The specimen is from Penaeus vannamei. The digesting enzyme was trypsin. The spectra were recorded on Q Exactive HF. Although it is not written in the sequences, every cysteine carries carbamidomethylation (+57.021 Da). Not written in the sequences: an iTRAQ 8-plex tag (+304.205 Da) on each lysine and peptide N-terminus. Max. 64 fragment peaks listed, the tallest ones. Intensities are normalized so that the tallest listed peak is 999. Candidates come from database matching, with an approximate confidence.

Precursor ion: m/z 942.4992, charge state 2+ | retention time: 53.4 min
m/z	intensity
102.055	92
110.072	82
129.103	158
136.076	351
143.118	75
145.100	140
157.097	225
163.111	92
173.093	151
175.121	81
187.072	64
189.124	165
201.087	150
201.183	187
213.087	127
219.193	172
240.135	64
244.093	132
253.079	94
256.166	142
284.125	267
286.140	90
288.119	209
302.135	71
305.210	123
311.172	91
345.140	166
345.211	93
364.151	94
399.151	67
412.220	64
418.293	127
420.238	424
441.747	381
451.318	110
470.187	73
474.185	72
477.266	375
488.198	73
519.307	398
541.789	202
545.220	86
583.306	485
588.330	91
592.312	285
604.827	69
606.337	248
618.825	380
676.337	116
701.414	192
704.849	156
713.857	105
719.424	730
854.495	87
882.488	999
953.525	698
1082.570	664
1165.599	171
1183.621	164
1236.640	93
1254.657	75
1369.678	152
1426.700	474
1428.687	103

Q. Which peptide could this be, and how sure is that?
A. DVSLYAETADGIVGVA, probability 0.99

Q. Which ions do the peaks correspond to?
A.
- 189.124: y2
- 345.211: y4
- 420.238: b1
- 519.307: b2
- 606.337: b3
- 719.424: b4
- 882.488: b5
- 953.525: b6
- 1082.570: b7
- 1183.621: b8
- 1254.657: b9
- 1369.678: b10
- 1426.700: b11
- 588.330: b3-H2O
- 701.414: b4-H2O
- 1165.599: b8-H2O
- 1236.640: b9-H2O
- 854.495: a5
- 129.103: int. VG-CO
- 157.097: int. VG
- 173.093: int. TA
- 187.072: int. AD
- 201.087: int. AE
- 244.093: int. ADG
- 256.166: int. VGV
- 284.125: int. AET-H2O
- 286.140: int. DGI
- 288.119: int. TAD
- 302.135: int. AET
- 345.140: int. TADG
- 364.151: int. YAE
- 102.055: immonium E
- 136.076: immonium Y
- 305.210: cleaved tag

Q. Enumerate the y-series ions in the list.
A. y2 and y4.

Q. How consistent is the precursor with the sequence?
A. m/z calculated: 942.4988. Resulting error: +0.4 ppm.

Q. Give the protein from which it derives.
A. Translocon-associated protein subunit delta (C7M84_000227, A0A3R7PYH8), residues 57 to 72.

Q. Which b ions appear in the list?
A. b1, b2, b3, b4, b5, b6, b7, b8, b9, b10 and b11.